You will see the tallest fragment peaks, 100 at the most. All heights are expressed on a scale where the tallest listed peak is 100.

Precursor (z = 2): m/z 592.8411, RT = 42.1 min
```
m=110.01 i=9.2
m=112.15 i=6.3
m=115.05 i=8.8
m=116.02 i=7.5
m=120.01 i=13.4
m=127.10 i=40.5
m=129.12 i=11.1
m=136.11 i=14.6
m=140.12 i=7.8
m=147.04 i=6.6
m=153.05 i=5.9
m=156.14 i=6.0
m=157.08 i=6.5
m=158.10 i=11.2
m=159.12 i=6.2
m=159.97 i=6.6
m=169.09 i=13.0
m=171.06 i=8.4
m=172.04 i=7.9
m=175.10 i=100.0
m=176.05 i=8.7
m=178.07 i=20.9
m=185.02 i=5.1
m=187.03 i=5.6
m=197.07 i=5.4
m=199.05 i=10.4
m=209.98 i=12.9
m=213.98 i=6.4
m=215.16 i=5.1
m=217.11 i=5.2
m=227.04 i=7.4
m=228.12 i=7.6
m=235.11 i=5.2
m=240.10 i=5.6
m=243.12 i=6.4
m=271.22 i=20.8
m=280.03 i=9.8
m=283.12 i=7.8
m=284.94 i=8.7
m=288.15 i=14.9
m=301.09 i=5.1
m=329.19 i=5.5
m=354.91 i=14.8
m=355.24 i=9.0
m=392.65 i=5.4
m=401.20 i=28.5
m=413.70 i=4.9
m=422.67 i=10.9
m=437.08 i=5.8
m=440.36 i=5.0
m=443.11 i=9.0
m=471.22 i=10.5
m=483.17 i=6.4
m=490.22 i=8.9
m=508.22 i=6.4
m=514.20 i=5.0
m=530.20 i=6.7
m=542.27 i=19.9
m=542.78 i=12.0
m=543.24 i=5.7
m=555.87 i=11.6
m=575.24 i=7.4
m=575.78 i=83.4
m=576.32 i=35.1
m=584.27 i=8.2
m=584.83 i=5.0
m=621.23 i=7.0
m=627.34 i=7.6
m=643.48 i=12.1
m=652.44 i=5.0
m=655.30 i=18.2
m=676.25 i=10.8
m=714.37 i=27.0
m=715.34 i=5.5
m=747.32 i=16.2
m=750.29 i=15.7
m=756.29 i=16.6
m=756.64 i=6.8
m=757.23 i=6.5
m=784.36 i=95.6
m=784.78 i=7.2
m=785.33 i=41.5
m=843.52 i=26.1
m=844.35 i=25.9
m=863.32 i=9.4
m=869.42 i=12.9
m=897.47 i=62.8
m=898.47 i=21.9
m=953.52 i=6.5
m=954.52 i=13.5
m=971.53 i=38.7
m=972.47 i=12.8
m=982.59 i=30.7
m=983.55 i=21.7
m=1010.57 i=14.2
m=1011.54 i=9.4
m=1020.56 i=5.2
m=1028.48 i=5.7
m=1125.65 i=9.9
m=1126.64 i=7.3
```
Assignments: y1 = 175.10; b6 = 784.36; b7 = 897.47; y8 = 971.53; a8 = 982.59; y3 = 401.20; y6 = 714.37; y7 = 843.52; b7 M+1 = 898.47; b4 = 542.27; b5 = 655.30; y2 = 288.15; b8 = 1010.57; y8-NH3 = 954.52; a7 = 869.42; y8 M+1 = 972.47; y5 = 643.48; y1-NH3 = 158.10; b3 = 471.22; b8 M+1 = 1011.54; a3 = 443.11; a5 = 627.34; y1-H2O = 157.08; y8-H2O = 953.52; b1 = 213.98; y6 M+1 = 715.34
Candidate sequences: {"(cam)-RQEALELIR": "80%"}
Measured neutral mass: 1183.668 Da

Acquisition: Digestion: trypsin. The technique used to fragment the peptides was HCD. Fragment m/z values are accurate only to about 0.5.